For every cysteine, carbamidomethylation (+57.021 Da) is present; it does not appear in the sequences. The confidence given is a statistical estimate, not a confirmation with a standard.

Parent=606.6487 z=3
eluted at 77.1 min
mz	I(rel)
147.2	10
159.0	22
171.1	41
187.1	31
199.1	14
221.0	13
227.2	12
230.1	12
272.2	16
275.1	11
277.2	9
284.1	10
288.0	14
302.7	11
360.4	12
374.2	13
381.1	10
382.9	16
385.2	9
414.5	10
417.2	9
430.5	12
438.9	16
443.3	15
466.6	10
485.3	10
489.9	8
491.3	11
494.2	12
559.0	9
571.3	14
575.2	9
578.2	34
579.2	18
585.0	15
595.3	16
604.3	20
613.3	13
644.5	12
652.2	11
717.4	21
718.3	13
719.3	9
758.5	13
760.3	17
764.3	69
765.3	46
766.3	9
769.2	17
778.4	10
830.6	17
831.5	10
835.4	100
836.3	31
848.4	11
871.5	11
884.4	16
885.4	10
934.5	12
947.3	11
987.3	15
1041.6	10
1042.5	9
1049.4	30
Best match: VVAETIGVDVAWDNTTK - 99%
Modifications: none; Calculated mass: 1816.9207 Da; Precursor mass error: +2.0 ppm; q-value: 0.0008; Source protein: Copper amine oxidase domain protein (HMPREF0389_01546, D6GTV7); Observed mass: 1816.924 Da; Stretches of unproven order: A3-I6, D13-T16
Peak labels: 147.2 [y1], 159.0 [imm. W], 171.1 [a2], 199.1 [b2], 230.1 [y2-H2O], 385.2 [b8++], 575.2 [y10++], 578.2 [y5], 579.2 [y5 13C], 595.3 [b6-H2O], 613.3 [b6], 764.3 [y6], 835.4 [y7], 836.3 [y7 13C], 884.4 [b9], 885.4 [b9 13C], 934.5 [y8], 1049.4 [y9]

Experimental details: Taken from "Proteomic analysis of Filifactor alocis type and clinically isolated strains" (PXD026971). The material is from Filifactor alocis. The sample: material: cells; medium: fastidious anaerobe agar; time: 3 days; extract: tryptic digest (PreOmics iST). Proteins were proteolysed with trypsin. Spectra from Orbitrap Fusion, fragmentation method HCD. MS2 resolution: low (0.5 m/z tolerance).